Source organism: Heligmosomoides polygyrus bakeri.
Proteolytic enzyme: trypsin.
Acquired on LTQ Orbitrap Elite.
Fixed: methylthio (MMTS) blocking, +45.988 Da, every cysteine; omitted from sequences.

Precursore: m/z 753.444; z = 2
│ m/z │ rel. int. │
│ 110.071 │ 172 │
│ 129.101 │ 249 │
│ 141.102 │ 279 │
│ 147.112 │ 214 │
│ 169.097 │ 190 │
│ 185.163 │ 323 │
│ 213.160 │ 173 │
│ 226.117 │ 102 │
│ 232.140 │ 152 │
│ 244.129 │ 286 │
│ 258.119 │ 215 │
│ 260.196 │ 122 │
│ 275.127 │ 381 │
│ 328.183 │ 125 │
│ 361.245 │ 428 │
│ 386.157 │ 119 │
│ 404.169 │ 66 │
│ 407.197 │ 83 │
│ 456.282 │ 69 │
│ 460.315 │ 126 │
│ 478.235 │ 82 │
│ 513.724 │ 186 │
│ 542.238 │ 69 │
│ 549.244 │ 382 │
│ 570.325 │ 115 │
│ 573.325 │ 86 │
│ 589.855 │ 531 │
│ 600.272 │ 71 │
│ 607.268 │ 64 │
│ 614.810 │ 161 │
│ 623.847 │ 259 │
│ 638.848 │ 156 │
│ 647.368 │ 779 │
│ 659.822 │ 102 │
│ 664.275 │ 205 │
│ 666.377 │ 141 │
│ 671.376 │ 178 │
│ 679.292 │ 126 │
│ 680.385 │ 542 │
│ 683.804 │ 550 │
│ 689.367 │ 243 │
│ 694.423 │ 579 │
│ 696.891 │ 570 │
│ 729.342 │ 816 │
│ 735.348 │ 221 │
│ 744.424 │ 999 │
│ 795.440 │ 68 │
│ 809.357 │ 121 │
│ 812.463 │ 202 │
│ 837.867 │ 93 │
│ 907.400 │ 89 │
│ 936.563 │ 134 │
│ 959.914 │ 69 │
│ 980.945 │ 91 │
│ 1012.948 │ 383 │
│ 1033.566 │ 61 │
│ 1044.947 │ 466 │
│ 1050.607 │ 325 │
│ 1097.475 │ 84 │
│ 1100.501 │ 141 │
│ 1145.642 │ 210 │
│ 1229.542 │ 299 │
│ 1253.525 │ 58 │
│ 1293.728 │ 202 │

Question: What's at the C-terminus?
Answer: Lysine (K).

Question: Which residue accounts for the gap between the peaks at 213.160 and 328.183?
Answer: Here the gap is 115.023, a match for aspartate (D) with its residue mass of 115.027.

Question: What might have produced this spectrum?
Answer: IVDKNNKPHVTLK
Confidence: confident, 99%
Not ruled out: none in contention

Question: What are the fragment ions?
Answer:
y11^2+: 647.368
y6: 694.423
b12^2+: 680.385
y10^2+: 589.855
y3: 361.245
y9: 1050.607
a2: 185.163
int(DK): 244.129
b11^2+: 623.847
y1-H2O: 129.101
y1: 147.112
b10: 1145.642
b7: 812.463
y11: 1293.728
b2: 213.160
imm. H: 110.071
y11-NH3^2+: 638.848
y8: 936.563
y4: 460.315
b3: 328.183
y2: 260.196
b5: 570.325
b10^2+: 573.325
b4: 456.282
b7-NH3: 795.440